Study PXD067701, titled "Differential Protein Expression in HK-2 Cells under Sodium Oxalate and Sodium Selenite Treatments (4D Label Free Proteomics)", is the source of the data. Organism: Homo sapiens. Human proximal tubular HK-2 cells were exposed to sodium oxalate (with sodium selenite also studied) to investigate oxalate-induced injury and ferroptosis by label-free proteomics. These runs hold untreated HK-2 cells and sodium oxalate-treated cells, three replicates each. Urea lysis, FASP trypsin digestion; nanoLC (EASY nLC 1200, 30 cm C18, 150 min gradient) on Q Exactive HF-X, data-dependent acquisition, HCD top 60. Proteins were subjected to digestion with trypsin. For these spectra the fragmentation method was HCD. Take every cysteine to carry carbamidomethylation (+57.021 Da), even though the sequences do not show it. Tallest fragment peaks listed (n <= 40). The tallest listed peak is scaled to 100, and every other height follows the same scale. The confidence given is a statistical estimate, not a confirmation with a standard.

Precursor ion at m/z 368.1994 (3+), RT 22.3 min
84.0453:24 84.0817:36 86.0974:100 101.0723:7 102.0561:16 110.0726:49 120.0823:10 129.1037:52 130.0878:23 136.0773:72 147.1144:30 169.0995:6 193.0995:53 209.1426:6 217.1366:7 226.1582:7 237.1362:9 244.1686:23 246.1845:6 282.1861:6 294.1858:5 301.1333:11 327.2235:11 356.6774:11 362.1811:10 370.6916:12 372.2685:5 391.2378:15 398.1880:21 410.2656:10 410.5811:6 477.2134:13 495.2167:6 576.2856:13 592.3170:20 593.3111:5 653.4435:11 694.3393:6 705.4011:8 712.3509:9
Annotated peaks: 147.1144 -> y1, 294.1858 -> y2, 391.2378 -> y3, 592.3170 -> y6, 705.4011 -> y7, 398.1880 -> b3, 712.3509 -> b7, 356.6774 -> b7^2, 129.1037 -> y1-H2O, 130.0878 -> y1-NH3, 694.3393 -> b7-H2O, 301.1333 -> internal YH, 84.0817 -> K-NH3 immonium, 86.0974 -> L/I immonium, 110.0726 -> H immonium, 120.0823 -> F immonium, 136.0773 -> Y immonium
Putative peptide: PYHIGGSPFK
Estimated confidence: 99%
Precursor mass error: +14.2 ppm
Explained intensity: 64%
Source protein: Filamin-A (FLNA, P21333)
Protein's organism: Homo sapiens